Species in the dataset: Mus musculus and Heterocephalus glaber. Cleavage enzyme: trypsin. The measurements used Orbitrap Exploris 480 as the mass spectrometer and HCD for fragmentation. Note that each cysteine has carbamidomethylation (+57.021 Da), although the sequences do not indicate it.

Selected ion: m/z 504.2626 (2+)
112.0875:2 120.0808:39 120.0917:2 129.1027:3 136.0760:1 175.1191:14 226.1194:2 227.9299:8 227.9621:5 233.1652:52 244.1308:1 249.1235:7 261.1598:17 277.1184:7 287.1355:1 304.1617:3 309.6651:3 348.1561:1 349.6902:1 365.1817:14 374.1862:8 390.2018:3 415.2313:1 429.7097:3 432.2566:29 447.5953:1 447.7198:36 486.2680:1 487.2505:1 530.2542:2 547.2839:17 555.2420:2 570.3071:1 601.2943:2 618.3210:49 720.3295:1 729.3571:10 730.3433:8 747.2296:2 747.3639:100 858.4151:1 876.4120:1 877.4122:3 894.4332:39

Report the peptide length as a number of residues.
A total of 8 residues.

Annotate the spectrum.
112.09  imm R-NH3
120.08  imm F
175.12  y1
233.17  a2
244.13  int DK
249.12  int FE-CO
261.16  b2
277.12  int FE
287.14  y2-NH3
304.16  y2
309.67  y5++
348.16  int FEA
365.18  y6-H2O++
374.19  y6++
390.20  b3
415.23  y3-NH3
432.26  y3
447.72  y7++
530.25  y4-NH3
547.28  y4
601.29  y5-NH3
618.32  y5
729.36  y6-H2O
730.34  y6-NH3
747.36  y6
877.41  y7-NH3
894.43  y7

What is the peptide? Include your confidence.
LFEADKER (confidence 0.99)

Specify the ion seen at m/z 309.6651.
m/z 309.6651: y5++, the last 5 residues (ADKER), charge 2+.

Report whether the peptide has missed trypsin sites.
n = 1; after K6.

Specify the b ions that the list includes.
b2 and b3.

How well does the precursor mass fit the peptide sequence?
Compared with the calculated m/z (504.2615), the error amounts to +2.3 ppm.